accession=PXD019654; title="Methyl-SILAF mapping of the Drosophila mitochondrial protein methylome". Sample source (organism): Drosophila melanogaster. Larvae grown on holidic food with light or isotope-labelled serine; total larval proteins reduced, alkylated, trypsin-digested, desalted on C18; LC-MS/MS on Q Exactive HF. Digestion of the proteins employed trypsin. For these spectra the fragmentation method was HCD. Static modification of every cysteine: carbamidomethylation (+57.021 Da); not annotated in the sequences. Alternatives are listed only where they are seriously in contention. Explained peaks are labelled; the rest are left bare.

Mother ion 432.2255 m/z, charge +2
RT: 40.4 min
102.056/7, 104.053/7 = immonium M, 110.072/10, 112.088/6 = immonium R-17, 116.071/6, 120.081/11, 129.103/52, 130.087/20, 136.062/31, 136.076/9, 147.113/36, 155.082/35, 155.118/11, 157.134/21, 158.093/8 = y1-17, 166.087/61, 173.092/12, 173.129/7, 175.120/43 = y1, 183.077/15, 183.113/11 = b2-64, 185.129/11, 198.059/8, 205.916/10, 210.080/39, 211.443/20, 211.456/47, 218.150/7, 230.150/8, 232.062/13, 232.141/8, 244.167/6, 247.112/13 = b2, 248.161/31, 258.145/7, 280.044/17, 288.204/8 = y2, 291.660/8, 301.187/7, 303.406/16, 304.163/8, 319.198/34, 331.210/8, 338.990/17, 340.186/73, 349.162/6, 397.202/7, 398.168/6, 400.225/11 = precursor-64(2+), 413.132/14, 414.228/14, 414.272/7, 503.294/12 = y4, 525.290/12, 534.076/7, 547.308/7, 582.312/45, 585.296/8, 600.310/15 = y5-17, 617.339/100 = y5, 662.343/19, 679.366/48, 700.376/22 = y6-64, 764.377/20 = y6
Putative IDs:
1) VM(+15.99)NTNLR: high
PTMs: oxidation on M2 | Formula: C34H62N12O12S | Mass error: +3.9 ppm | Neutral mass: 862.436 Da | Order not shown by the fragments: T4-N5